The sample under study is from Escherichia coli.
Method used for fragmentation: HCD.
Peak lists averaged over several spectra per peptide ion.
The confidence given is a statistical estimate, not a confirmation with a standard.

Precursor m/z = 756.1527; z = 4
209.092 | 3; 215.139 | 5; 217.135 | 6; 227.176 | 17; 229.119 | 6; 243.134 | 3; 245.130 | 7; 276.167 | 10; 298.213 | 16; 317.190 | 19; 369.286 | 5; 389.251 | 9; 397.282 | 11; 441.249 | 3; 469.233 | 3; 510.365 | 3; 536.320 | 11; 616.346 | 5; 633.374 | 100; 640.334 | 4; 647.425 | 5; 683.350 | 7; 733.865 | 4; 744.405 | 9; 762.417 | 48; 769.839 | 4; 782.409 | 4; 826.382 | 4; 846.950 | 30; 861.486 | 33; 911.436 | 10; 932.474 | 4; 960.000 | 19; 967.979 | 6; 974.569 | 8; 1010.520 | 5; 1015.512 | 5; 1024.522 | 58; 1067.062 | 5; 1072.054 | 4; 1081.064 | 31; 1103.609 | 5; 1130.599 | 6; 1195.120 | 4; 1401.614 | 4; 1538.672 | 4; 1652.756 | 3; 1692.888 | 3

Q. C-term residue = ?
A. R (arginine).

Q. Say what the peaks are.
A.
  215.139 internal LT
  217.135 internal PF-CO
  227.176 b2+
  229.119 internal VE
  243.134 internal EL
  245.130 internal PF
  276.167 y2+
  298.213 b3+
  317.190 y5++
  369.286 a4+
  389.251 y3+
  397.282 b4+
  469.233 internal PEEL
  510.365 b5+
  536.320 y4+
  616.346 y5-NH3+
  633.374 y5+
  640.334 b17+++
  647.425 b6+
  683.350 b18+++
  744.405 y6-H2O+
  762.417 y6+
  846.950 b15++
  861.486 y7+
  932.474 y24+++
  960.000 b17++
  974.569 y8+
  1015.512 b18-H2O++
  1024.522 b18++
  1072.054 b19-H2O++
  1081.064 b19++
  1103.609 y9+
  1130.599 b20++
  1195.120 b21++
  1692.888 b15+

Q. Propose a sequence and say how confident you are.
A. IIAVIHSEKERESAEPEELVEPFLTR (99%)

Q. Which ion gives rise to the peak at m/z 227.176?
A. It is b2+ at m/z 227.176: the first 2 residues (II), charge 1+.

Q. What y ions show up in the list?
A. y2, y3, y4, y5, y6, y7, y8, y9 and y24.

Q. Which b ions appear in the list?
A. b2, b3, b4, b5, b6, b15, b17, b18, b19, b20 and b21.

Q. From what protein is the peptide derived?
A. Exoribonuclease 2 (rnb, P30850), residues 60 to 85.